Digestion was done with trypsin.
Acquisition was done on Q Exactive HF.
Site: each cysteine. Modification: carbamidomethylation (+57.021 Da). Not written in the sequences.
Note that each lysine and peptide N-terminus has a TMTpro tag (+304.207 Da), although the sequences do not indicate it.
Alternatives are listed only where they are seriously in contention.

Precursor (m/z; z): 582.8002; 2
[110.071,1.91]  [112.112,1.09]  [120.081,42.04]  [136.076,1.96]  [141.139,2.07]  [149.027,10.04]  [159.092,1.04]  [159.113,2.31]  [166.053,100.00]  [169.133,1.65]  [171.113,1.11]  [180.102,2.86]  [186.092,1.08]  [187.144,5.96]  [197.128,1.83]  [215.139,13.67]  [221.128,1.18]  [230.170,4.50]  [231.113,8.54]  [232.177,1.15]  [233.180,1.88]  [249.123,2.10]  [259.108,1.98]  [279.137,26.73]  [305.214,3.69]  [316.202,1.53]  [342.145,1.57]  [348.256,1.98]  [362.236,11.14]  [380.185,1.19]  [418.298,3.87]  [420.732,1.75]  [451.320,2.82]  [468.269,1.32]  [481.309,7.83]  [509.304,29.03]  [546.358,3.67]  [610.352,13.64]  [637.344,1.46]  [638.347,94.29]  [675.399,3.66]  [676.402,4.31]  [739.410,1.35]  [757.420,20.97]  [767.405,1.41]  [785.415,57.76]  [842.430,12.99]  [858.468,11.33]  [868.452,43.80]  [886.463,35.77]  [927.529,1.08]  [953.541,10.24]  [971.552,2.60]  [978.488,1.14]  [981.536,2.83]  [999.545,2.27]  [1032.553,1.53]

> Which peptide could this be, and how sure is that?
GFEFTLM[Oxidation]
Assignment confidence: 99%
Not ruled out: none in contention

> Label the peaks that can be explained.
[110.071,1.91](?)  [112.112,1.09](?)  [120.081,42.04](F immonium)  [136.076,1.96](?)  [141.139,2.07](?)  [149.027,10.04](?)  [159.092,1.04](?)  [159.113,2.31](?)  [166.053,100.00](y1)  [169.133,1.65](?)  [171.113,1.11](?)  [180.102,2.86](?)  [186.092,1.08](?)  [187.144,5.96](?)  [197.128,1.83](?)  [215.139,13.67](y2-64)  [221.128,1.18](int(FT-28))  [230.170,4.50](?)  [231.113,8.54](int(FT-18))  [232.177,1.15](?)  [233.180,1.88](?)  [249.123,2.10](int(FT))  [259.108,1.98](?)  [279.137,26.73](y2)  [305.214,3.69](intact tag)  [316.202,1.53](?)  [342.145,1.57](?)  [348.256,1.98](?)  [362.236,11.14](b1)  [380.185,1.19](y3)  [418.298,3.87](?)  [420.732,1.75](?)  [451.320,2.82](?)  [468.269,1.32](?)  [481.309,7.83](a2)  [509.304,29.03](b2)  [546.358,3.67](?)  [610.352,13.64](a3)  [637.344,1.46](?)  [638.347,94.29](b3)  [675.399,3.66](?)  [676.402,4.31](?)  [739.410,1.35](?)  [757.420,20.97](a4)  [767.405,1.41](b4-18)  [785.415,57.76](b4)  [842.430,12.99](?)  [858.468,11.33](a5)  [868.452,43.80](b5-18)  [886.463,35.77](b5)  [927.529,1.08](?)  [953.541,10.24](?)  [971.552,2.60](a6)  [978.488,1.14](?)  [981.536,2.83](b6-18)  [999.545,2.27](b6)  [1032.553,1.53](?)

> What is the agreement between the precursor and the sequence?
Computed m/z 582.8001, giving +0.1 ppm error.

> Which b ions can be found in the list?
b1, b2, b3, b4, b5 and b6.

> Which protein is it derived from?
Septin-2 (Septin2, Q91Y81), residues 35 to 41; the same sequence is also encoded elsewhere (other genes: 7).

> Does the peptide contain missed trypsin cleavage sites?
It has none.